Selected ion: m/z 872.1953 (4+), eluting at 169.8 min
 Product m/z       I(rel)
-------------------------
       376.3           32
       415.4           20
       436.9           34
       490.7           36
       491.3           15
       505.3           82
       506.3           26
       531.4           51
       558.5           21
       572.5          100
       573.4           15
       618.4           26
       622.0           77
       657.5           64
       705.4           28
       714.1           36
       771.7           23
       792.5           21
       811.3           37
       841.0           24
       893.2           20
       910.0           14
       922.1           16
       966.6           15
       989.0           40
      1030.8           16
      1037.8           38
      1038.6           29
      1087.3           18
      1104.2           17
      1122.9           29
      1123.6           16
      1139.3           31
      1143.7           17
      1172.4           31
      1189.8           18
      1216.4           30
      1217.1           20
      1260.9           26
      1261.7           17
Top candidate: [TMT6plex]-EK[TMT6plex]LC[Trioxidation]YVALDFEQEMATAASSSSLEK[TMT6plex] - probable
Elemental formula: C142[13C]12H248N31[15N]3O52S2 | Error: -1.2 ppm | Explained intensity: 63% | Cleavages seen: 15 of 24 | Observed mass: 3484.752 Da | Residues the ladder does not order: E1-L3, F10-A15
Peaks accounted for: y1 at 376.3, b3++ at 415.4, b4++ at 490.7, y2 at 505.3, y2 iso1 at 506.3, b5++ at 572.5, y3 at 618.4, b6++ at 622.0, b7++ at 657.5, y4 at 705.4, b8++ at 714.1, b9++ at 771.7, y5 at 792.5, y7 at 966.6, y17++ at 1030.8, y18++ at 1087.3, y19++ at 1122.9, b15++ at 1139.3, b5 at 1143.7, y20++ at 1172.4, b16++ at 1189.8, b18++ at 1260.9

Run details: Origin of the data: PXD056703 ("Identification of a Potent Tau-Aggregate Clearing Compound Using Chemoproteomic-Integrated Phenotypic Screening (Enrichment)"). The biological source of the sample is Homo sapiens. Sample conditions: strain: SH-SY5Y; material: cell lysate; extract: streptavidin enrichment of probe-labelled proteins. Cleaved with trypsin. Spectra from Orbitrap Fusion Lumos, fragmentation method CID. Fragment m/z values are accurate only to about 0.5.